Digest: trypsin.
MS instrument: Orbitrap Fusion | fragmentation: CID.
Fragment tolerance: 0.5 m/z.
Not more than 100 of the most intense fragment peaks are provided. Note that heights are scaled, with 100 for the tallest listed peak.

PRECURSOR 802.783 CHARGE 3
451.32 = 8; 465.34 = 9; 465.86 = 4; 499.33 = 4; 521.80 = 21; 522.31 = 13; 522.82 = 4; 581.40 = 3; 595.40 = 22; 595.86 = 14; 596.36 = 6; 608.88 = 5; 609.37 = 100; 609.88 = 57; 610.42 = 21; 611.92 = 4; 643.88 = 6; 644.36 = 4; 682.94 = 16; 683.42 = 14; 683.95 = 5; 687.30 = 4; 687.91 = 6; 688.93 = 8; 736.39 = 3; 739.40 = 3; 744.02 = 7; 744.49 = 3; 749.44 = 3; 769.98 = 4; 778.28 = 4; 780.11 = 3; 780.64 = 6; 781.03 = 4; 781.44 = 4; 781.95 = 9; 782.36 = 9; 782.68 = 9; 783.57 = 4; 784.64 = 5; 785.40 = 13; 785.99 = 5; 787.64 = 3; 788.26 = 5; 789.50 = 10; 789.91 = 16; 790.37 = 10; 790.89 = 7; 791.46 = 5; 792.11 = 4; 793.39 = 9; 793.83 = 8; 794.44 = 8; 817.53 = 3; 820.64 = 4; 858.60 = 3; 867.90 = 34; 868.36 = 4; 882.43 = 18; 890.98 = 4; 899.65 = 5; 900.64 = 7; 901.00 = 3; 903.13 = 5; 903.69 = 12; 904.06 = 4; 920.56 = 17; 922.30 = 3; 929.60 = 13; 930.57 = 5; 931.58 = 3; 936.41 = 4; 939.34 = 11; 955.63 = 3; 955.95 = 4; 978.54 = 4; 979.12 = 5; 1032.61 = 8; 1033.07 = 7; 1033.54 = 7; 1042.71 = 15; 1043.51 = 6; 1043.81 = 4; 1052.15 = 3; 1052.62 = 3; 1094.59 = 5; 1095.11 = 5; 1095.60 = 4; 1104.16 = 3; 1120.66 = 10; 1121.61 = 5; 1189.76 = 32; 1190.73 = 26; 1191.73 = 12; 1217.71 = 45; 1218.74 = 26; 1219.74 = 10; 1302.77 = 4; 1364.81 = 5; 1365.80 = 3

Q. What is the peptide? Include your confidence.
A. RTVAAPSVFIFPPSDEQLK[+304.2054]
Posterior probability: 99%

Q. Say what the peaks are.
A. 609.37 y8++; 1217.71 y8; 1189.76 b11; 1218.74 y8 iso1; 1190.73 b11 iso1; 595.40 b11++; 521.80 b10++; 682.94 y9++; 1042.71 b10; 929.60 b9; 1120.66 y7; 793.39 b15++; 465.34 b9++; 782.68 b8; 451.32 y1; 1043.51 b10 iso1; 930.57 b9 iso1; 1121.61 y7 iso1; 1364.81 y9; 783.57 b8 iso1; 499.33 b5

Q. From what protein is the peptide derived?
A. Anti-lox-1 15C4 light chain (A0A097PUG4), residues 132 to 150; the same sequence is also encoded elsewhere (other genes: 1).

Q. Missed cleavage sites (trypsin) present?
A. 1 found, after R1.

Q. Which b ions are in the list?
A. b5, b8, b9, b10, b11 and b15.